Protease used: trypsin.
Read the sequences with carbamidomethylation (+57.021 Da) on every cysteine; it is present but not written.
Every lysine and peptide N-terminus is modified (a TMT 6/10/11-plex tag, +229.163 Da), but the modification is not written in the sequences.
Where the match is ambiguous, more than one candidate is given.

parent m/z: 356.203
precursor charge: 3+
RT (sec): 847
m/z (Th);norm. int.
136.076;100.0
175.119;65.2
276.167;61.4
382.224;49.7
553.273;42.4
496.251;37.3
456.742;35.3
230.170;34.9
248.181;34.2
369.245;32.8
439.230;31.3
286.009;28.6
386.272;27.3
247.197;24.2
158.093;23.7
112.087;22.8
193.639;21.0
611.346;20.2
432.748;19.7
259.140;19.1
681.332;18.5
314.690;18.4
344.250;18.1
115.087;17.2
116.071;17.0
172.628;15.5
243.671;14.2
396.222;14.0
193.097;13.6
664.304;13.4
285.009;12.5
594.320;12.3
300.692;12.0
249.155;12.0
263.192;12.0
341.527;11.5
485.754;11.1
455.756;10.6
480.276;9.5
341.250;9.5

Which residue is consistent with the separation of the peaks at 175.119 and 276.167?
Difference 101.048, in line with threonine (T) (residue mass 101.048).

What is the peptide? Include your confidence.
RQGGYTR, probability 99%

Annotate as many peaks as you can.
175.119 = y1; 276.167 = y2; 439.230 = y3; 496.251 = y4; 553.273 = y5; 681.332 = y6; 386.272 = b1; 193.639 = b1 2+; 314.690 = b4 2+; 396.222 = b5 2+; 158.093 = y1-NH3; 259.140 = y2-NH3; 664.304 = y6-NH3; 249.155 = b2-NH3 2+; 611.346 = b4-NH3; 112.087 = imm R-NH3; 136.076 = imm Y; 230.170 = cleaved tag